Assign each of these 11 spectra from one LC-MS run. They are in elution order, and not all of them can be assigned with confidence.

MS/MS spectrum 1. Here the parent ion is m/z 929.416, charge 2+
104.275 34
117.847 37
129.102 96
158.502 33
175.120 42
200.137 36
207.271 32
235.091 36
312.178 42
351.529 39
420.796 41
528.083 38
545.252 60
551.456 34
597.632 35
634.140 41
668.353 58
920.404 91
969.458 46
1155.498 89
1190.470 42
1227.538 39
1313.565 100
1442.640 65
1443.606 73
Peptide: ESAKESAGEGEDNIEHR, good, 90%
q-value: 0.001
Matched peaks:
104.275 34 ?
117.847 37 ?
129.102 96 ?
158.502 33 ?
175.120 42 y_1
200.137 36 int AK
207.271 32 ?
235.091 36 ?
312.178 42 y_2
351.529 39 ?
420.796 41 ?
528.083 38 ?
545.252 60 b_5
551.456 34 ?
597.632 35 ?
634.140 41 ?
668.353 58 y_5
920.404 91 precursor-18^2+
969.458 46 ?
1155.498 89 y_10
1190.470 42 b_12
1227.538 39 ?
1313.565 100 y_12
1442.640 65 y_13
1443.606 73 ?

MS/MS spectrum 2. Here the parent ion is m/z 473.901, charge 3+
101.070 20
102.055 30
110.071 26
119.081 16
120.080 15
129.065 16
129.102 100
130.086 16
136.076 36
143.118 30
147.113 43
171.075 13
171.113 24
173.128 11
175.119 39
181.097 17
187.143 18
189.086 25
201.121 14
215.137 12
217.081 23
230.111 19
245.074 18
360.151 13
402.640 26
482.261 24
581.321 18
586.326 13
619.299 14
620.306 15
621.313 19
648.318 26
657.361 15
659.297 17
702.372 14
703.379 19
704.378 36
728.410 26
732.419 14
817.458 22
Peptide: SEENKALSADIDK, good, 90%
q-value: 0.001
Matched peaks:
101.070 20 ?
102.055 30 imm(E)
110.071 26 ?
119.081 16 ?
120.080 15 ?
129.065 16 ?
129.102 100 y_1-18
130.086 16 y_1-17
136.076 36 ?
143.118 30 ?
147.113 43 y_1
171.075 13 ?
171.113 24 ?
173.128 11 ?
175.119 39 ?
181.097 17 ?
187.143 18 ?
189.086 25 a_2
201.121 14 ?
215.137 12 ?
217.081 23 b_2
230.111 19 ?
245.074 18 ?
360.151 13 ?
402.640 26 ?
482.261 24 ?
581.321 18 ?
586.326 13 ?
619.299 14 ?
620.306 15 ?
621.313 19 ?
648.318 26 y_6
657.361 15 ?
659.297 17 b_6
702.372 14 ?
703.379 19 ?
704.378 36 ?
728.410 26 ?
732.419 14 ?
817.458 22 ?

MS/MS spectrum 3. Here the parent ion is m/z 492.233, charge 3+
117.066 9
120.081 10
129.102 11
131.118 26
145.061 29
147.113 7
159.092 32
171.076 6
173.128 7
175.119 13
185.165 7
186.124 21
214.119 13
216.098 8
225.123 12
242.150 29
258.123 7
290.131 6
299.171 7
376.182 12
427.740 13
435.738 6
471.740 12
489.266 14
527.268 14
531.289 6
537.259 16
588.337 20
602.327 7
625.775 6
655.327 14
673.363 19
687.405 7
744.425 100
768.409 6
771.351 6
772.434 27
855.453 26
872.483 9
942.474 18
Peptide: SGAWMSSLQSQHR, firm, 99%
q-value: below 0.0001
Matched peaks:
117.066 9 a_2
120.081 10 ?
129.102 11 ?
131.118 26 ?
145.061 29 b_2
147.113 7 ?
159.092 32 imm(W)
171.076 6 ?
173.128 7 ?
175.119 13 y_1
185.165 7 ?
186.124 21 ?
214.119 13 ?
216.098 8 b_3
225.123 12 ?
242.150 29 ?
258.123 7 ?
290.131 6 ?
299.171 7 ?
376.182 12 ?
427.740 13 ?
435.738 6 ?
471.740 12 y_8^2+
489.266 14 ?
527.268 14 y_4
531.289 6 ?
537.259 16 y_9^2+
588.337 20 ?
602.327 7 ?
625.775 6 ?
655.327 14 y_5
673.363 19 ?
687.405 7 ?
744.425 100 ?
768.409 6 y_6
771.351 6 ?
772.434 27 ?
855.453 26 ?
872.483 9 ?
942.474 18 y_8

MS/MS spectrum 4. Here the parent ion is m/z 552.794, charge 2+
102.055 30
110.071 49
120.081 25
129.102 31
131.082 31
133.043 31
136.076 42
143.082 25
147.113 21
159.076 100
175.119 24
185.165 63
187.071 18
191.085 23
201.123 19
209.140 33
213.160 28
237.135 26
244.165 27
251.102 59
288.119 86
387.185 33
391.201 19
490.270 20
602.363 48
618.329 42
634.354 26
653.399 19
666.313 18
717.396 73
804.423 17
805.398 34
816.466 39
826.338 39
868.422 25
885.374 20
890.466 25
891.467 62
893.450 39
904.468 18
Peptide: TGEVVQVM[+15.9949]PK isolated at M+1, good, 90%
Matched peaks:
102.055 30 imm(E)
110.071 49 ?
120.081 25 ?
129.102 31 y_1-18
131.082 31 a_2
133.043 31 ?
136.076 42 ?
143.082 25 ?
147.113 21 y_1
159.076 100 b_2
175.119 24 ?
185.165 63 ?
187.071 18 ?
191.085 23 ?
201.123 19 ?
209.140 33 ?
213.160 28 ?
237.135 26 ?
244.165 27 y_2
251.102 59 ?
288.119 86 b_3
387.185 33 b_4
391.201 19 y_3
490.270 20 y_4
602.363 48 ?
618.329 42 y_5
634.354 26 ?
653.399 19 y_6-64
666.313 18 ?
717.396 73 y_6
804.423 17 ?
805.398 34 ?
816.466 39 y_7
826.338 39 ?
868.422 25 ?
885.374 20 ?
890.466 25 ?
891.467 62 ?
893.450 39 ?
904.468 18 ?

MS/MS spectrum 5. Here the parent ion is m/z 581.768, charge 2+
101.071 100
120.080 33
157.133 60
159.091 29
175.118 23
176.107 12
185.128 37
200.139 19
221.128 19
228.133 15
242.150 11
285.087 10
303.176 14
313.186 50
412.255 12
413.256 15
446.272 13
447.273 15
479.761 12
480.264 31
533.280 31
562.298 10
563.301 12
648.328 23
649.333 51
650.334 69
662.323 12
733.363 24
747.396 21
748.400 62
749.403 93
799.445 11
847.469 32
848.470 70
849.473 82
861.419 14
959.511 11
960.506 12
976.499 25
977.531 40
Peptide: WDQAEPNFR, good, 90%
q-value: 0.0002
Matched peaks:
101.071 100 imm(Q)
120.080 33 imm(F)
157.133 60 ?
159.091 29 imm(W)
175.118 23 y_1
176.107 12 ?
185.128 37 ?
200.139 19 ?
221.128 19 ?
228.133 15 ?
242.150 11 ?
285.087 10 ?
303.176 14 ?
313.186 50 ?
412.255 12 ?
413.256 15 ?
446.272 13 ?
447.273 15 ?
479.761 12 ?
480.264 31 ?
533.280 31 y_4
562.298 10 ?
563.301 12 ?
648.328 23 ?
649.333 51 ?
650.334 69 ?
662.323 12 y_5
733.363 24 y_6
747.396 21 ?
748.400 62 ?
749.403 93 ?
799.445 11 ?
847.469 32 ?
848.470 70 ?
849.473 82 ?
861.419 14 y_7
959.511 11 ?
960.506 12 ?
976.499 25 ?
977.531 40 ?

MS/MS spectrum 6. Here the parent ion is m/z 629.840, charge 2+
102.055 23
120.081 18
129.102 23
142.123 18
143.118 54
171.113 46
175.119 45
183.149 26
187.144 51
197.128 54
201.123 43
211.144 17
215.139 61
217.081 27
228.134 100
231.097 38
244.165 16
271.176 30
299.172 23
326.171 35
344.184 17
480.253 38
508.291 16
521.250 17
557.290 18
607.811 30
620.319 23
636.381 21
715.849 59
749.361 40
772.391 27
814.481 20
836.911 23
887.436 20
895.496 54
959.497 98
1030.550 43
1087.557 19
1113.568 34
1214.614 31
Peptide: AVGAPIEVAGM[+15.9949]AR isolated at M+1, good, 85%
Matched peaks:
102.055 23 imm(E)
120.081 18 ?
129.102 23 ?
142.123 18 ?
143.118 54 a_2
171.113 46 b_2
175.119 45 y_1
183.149 26 ?
187.144 51 ?
197.128 54 ?
201.123 43 ?
211.144 17 ?
215.139 61 ?
217.081 27 ?
228.134 100 b_3
231.097 38 ?
244.165 16 ?
271.176 30 a_4
299.172 23 b_4
326.171 35 ?
344.184 17 ?
480.253 38 y_9^2+
508.291 16 ?
521.250 17 y_5
557.290 18 ?
607.811 30 ?
620.319 23 y_6
636.381 21 ?
715.849 59 ?
749.361 40 y_7
772.391 27 ?
814.481 20 ?
836.911 23 ?
887.436 20 ?
895.496 54 y_9-64
959.497 98 y_9
1030.550 43 ?
1087.557 19 y_11
1113.568 34 ?
1214.614 31 ?
Probable second peptide in the scan: ITEISETGGTFDKGYLR (3+), giving b_2 at 215.139, b_3 at 344.184, y_4 at 508.291, y_5 at 636.381, y_10 at 1113.568, y_11 at 1214.614

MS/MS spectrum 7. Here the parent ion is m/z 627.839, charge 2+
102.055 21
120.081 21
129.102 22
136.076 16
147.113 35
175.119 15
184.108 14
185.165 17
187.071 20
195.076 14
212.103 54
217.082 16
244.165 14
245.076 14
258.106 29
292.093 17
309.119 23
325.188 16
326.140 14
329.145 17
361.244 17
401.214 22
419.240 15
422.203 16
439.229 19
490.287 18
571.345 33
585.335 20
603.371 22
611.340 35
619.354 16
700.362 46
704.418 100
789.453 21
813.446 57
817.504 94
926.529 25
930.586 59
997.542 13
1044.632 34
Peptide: GEAALLDALPER, tentative, 50% / GEAAILDALPER, tentative, 50%
These differ only by I and L, which have the same mass.
Matched peaks, taking the likeliest candidate:
102.055 21 imm(E)
120.081 21 ?
129.102 22 ?
136.076 16 ?
147.113 35 ?
175.119 15 y_1
184.108 14 ?
185.165 17 ?
187.071 20 b_2
195.076 14 ?
212.103 54 ?
217.082 16 ?
244.165 14 ?
245.076 14 ?
258.106 29 b_3
292.093 17 ?
309.119 23 ?
325.188 16 ?
326.140 14 ?
329.145 17 b_4
361.244 17 ?
401.214 22 y_3
419.240 15 ?
422.203 16 ?
439.229 19 ?
490.287 18 ?
571.345 33 ?
585.335 20 y_5
603.371 22 ?
611.340 35 ?
619.354 16 ?
700.362 46 y_6
704.418 100 ?
789.453 21 ?
813.446 57 y_7
817.504 94 ?
926.529 25 y_8
930.586 59 ?
997.542 13 ?
1044.632 34 ?
Probable second peptide in the scan: NPNLITLETIK (2+), giving y_1 at 147.113, b_2 at 212.103, y_3 at 361.244, b_4 at 439.229, y_4 at 490.287, y_5 at 603.371, y_6 at 704.418, y_7 at 817.504, y_8 at 930.586, y_9 at 1044.632

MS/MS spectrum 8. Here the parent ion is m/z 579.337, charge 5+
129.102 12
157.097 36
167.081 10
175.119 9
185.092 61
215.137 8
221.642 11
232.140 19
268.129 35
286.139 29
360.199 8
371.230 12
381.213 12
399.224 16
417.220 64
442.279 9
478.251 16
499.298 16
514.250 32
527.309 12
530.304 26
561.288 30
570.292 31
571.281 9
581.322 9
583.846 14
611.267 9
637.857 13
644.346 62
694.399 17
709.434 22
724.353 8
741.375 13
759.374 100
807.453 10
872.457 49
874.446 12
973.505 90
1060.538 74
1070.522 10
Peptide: LTLKNPDEHIILPEIISKEPLGPAVR, good, 90%
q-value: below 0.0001
Source protein: General L-amino acid-binding periplasmic protein AapJ (aapJ, Q52812)
Matched peaks:
129.102 12 ?
157.097 36 ?
167.081 10 ?
175.119 9 y_1
185.092 61 ?
215.137 8 b_2
221.642 11 y_4^2+
232.140 19 ?
268.129 35 ?
286.139 29 ?
360.199 8 ?
371.230 12 ?
381.213 12 ?
399.224 16 ?
417.220 64 ?
442.279 9 y_4
478.251 16 ?
499.298 16 y_5
514.250 32 ?
527.309 12 y_10^2+
530.304 26 ?
561.288 30 ?
570.292 31 ?
571.281 9 ?
581.322 9 b_10^2+
583.846 14 y_11^2+
611.267 9 ?
637.857 13 b_11^2+
644.346 62 ?
694.399 17 b_12^2+
709.434 22 y_7
724.353 8 ?
741.375 13 ?
759.374 100 ?
807.453 10 b_14^2+
872.457 49 ?
874.446 12 ?
973.505 90 ?
1060.538 74 ?
1070.522 10 ?

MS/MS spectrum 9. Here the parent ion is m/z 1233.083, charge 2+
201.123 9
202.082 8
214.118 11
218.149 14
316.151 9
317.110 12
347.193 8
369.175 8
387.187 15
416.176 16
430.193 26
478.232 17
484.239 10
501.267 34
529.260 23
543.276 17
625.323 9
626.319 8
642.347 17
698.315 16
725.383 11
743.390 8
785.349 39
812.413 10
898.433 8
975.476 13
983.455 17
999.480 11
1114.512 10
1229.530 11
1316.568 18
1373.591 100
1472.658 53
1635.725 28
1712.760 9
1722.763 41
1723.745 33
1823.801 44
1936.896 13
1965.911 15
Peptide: VNSDLLTSYVGSDDTISGYMEAK, good, 90%
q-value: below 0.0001
Matched peaks:
201.123 9 y_2-17
202.082 8 int NS
214.118 11 b_2
218.149 14 y_2
316.151 9 int SDL
317.110 12 int NSD
347.193 8 y_3
369.175 8 ?
387.187 15 ?
416.176 16 b_4
430.193 26 int NSDL
478.232 17 y_4
484.239 10 ?
501.267 34 a_5
529.260 23 b_5
543.276 17 ?
625.323 9 b_6-17
626.319 8 ?
642.347 17 b_6
698.315 16 y_6
725.383 11 b_7-18
743.390 8 b_7
785.349 39 y_7
812.413 10 b_8-18
898.433 8 y_8
975.476 13 b_9-18
983.455 17 ?
999.480 11 y_9
1114.512 10 y_10
1229.530 11 y_11
1316.568 18 y_12
1373.591 100 y_13
1472.658 53 y_14
1635.725 28 y_15
1712.760 9 ?
1722.763 41 y_16
1723.745 33 ?
1823.801 44 y_17
1936.896 13 y_18
1965.911 15 ?

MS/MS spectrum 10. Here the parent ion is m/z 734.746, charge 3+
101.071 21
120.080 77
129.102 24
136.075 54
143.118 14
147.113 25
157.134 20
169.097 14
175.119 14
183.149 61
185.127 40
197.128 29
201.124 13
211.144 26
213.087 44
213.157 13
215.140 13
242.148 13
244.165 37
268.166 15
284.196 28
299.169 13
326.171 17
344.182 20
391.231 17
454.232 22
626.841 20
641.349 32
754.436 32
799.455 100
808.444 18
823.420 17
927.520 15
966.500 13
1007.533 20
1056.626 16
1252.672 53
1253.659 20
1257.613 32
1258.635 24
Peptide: ALVLEDIPVPDIQPDEVLVK, good, 90%
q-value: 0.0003
Source protein: alcohol dehydrogenase (RL0310, Q1MMK2)
Matched peaks:
101.071 21 imm(Q)
120.080 77 ?
129.102 24 y_1-18
136.075 54 ?
143.118 14 ?
147.113 25 y_1
157.134 20 a_2
169.097 14 ?
175.119 14 ?
183.149 61 ?
185.127 40 b_2
197.128 29 ?
201.124 13 ?
211.144 26 ?
213.087 44 ?
213.157 13 ?
215.140 13 ?
242.148 13 ?
244.165 37 ?
268.166 15 ?
284.196 28 b_3
299.169 13 ?
326.171 17 int DIP
344.182 20 ?
391.231 17 y_7-18^2+
454.232 22 int PDIQ
626.841 20 y_11^2+
641.349 32 b_6
754.436 32 b_7
799.455 100 y_7
808.444 18 ?
823.420 17 ?
927.520 15 y_8
966.500 13 ?
1007.533 20 ?
1056.626 16 ?
1252.672 53 y_11
1253.659 20 ?
1257.613 32 ?
1258.635 24 ?

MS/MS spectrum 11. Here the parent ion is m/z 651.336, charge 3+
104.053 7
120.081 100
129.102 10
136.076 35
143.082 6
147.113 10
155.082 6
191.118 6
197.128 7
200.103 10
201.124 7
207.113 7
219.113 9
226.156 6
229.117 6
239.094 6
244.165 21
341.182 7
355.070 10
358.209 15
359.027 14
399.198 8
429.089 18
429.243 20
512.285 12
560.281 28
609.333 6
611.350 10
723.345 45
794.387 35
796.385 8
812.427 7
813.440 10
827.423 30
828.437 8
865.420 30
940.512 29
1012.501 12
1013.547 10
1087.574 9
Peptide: AGAAQIVTDLFAAYMANPK, firm, 99%
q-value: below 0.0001
Matched peaks:
104.053 7 imm(M)
120.081 100 imm(F)
129.102 10 y_1-18
136.076 35 imm(Y)
143.082 6 int AA
147.113 10 y_1
155.082 6 ?
191.118 6 int FA-28
197.128 7 ?
200.103 10 b_3
201.124 7 int VT
207.113 7 ?
219.113 9 int FA
226.156 6 y_2-18
229.117 6 int DL
239.094 6 ?
244.165 21 y_2
341.182 7 y_3-17
355.070 10 ?
358.209 15 y_3
359.027 14 ?
399.198 8 b_5
429.089 18 ?
429.243 20 y_4
512.285 12 b_6
560.281 28 y_5
609.333 6 ?
611.350 10 b_7
723.345 45 y_6
794.387 35 y_7
796.385 8 ?
812.427 7 ?
813.440 10 ?
827.423 30 b_9
828.437 8 ?
865.420 30 y_8
940.512 29 b_10
1012.501 12 y_9
1013.547 10 ?
1087.574 9 b_11

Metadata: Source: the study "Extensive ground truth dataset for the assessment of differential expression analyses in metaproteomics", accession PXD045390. A ground-truth metaproteomics dataset built to benchmark statistical methods for differential protein abundance. Six microbes were grown in biological quadruplicate under one or two conditions (temperature, light, medium, or closely related strains) and their peptides were mixed at defined ratios into three background matrices (mouse feces, sterile corn root, gnotobiotic mouse feces), giving 13 mixes of different complexity in quadruplicate; pure cultures were also measured. The digestion used trypsin. Acquisition details: instrument Orbitrap Exploris 480, fragmentation HCD.